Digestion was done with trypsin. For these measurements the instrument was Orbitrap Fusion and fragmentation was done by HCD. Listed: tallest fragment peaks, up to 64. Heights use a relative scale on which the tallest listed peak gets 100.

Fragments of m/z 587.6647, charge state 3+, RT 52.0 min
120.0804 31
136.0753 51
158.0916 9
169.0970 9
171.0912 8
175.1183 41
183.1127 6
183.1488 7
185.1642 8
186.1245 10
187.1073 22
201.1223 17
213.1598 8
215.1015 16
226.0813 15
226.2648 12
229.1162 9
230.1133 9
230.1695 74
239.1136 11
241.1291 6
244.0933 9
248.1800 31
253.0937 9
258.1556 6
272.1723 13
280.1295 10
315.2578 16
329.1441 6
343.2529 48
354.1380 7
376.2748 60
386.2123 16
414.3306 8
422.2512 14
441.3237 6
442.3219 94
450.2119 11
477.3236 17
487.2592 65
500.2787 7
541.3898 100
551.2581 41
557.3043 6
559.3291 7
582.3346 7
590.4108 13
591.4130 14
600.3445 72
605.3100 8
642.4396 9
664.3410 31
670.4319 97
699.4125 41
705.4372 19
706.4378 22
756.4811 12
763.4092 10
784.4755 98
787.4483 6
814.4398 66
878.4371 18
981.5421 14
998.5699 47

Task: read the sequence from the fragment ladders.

Precursor (3+) at m/z 587.6647: neutral mass 1759.972 Da.

We read the y series from the C-terminus, starting from water plus a proton (19.018):
y1 175.1183: +156.1005 = R
y3 450.2119: +275.0936 = a gap that could be M(+15.99) + Q
y4 551.2581: +101.0462 = T
y5 664.3410: +113.0829 = L/I
y6 763.4092: +99.0682 = V
y7 878.4371: +115.0279 = D
From: last y ion; to: whole peptide (MH+); difference: 882.54 = a gap, not read here

Reading the b ions from the N-terminus, with a proton (1.007) as the start:
b1 343.2529: +342.2456 = L/I with the terminal +229.16
b2 442.3219: +99.0690 = V
b3 541.3898: +99.0679 = V
b4 670.4319: +129.0421 = E
b5 784.4755: +114.0436 = N
b7 998.5699: +214.0944 = a gap that could be D + V

The complement of y 878.4371 lies 99.07 from b 784.4755: V

These singly charged ions give only part of the sequence: [TMT6plex]-LVVENVDVLT{275.0936}R. Mass does not tell L from I, so L stands for either.

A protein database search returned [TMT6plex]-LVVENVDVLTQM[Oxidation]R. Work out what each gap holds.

Gap 275.0936 -> QM[Oxidation] (275.094)
Whole peptide: calculated 1759.971 Da, measured 1759.972.

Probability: 99%
Fragment ions: 175.1183: y1, 450.2119: y3, 551.2581: y4, 664.3410: y5, 763.4092: y6, 878.4371: y7, 343.2529: b1, 442.3219: b2, 541.3898: b3, 670.4319: b4, 784.4755: b5, 998.5699: b7, 158.0916: y1-NH3, 258.1556: y2-CH4SO, 386.2123: y3-CH4SO, 487.2592: y4-CH4SO, 600.3445: y5-CH4SO, 699.4125: y6-CH4SO, 814.4398: y7-CH4SO, 981.5421: b7-NH3, 315.2578: a1, 414.3306: a2, 642.4396: a4, 756.4811: a5, 185.1642: int VL-CO, 187.1073: int VD-CO, 201.1223: int VE-CO, 213.1598: int VL, 215.1015: int VD, 226.0813: int EN-H2O, 229.1162: int VE, 230.1133: int TQ, 244.0933: int EN, 329.1441: int NVD, 230.1695: cleaved tag